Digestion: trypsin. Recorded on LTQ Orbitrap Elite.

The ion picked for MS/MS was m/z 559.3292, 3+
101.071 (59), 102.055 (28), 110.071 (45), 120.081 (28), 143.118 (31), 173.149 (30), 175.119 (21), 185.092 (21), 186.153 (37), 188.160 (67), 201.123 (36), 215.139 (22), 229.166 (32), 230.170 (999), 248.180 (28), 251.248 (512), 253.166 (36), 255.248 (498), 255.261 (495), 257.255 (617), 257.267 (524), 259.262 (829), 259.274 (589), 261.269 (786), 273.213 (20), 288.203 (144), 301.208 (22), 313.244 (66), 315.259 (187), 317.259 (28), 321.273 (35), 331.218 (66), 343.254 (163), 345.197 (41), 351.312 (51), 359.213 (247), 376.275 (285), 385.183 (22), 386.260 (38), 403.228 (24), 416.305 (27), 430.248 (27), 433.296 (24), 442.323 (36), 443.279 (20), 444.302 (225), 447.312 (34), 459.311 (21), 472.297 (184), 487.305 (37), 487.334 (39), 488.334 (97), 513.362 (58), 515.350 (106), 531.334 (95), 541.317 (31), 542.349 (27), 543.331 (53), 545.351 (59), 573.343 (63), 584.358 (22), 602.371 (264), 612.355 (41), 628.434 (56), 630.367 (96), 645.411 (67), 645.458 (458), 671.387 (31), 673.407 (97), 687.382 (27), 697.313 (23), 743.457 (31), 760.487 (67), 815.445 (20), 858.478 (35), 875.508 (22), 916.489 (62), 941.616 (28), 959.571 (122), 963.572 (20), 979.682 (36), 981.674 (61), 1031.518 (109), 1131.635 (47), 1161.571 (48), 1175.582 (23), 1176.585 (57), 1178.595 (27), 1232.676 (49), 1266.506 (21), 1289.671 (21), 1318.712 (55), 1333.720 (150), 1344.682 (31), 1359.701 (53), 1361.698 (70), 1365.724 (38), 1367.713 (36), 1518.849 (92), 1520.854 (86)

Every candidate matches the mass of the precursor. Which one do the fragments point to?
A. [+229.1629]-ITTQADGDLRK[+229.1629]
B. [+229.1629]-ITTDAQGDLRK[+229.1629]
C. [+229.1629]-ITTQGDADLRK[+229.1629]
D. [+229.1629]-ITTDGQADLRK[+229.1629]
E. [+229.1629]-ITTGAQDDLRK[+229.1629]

E - [+229.1629]-ITTGAQDDLRK[+229.1629]. Matched fragment ions of the b and y series: 12 for A, 11 for B, 12 for C, 12 for D and 14 for E.

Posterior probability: 99%
Ion assignments: 376.275 [y1]; 645.458 [y3]; 760.487 [y4]; 875.508 [y5]; 1131.635 [y8]; 1232.676 [y9]; 1333.720 [y10]; 343.254 [b1]; 444.302 [b2]; 545.351 [b3]; 602.371 [b4]; 673.407 [b5]; 916.489 [b7]; 1031.518 [b8]; 515.350 [y2-17]; 628.434 [y3-17]; 743.457 [y4-17]; 584.358 [b4-18]; 315.259 [a1]; 416.305 [a2]; 645.411 [a5]; 101.071 [Imm-Q]; 230.170 [tag ion]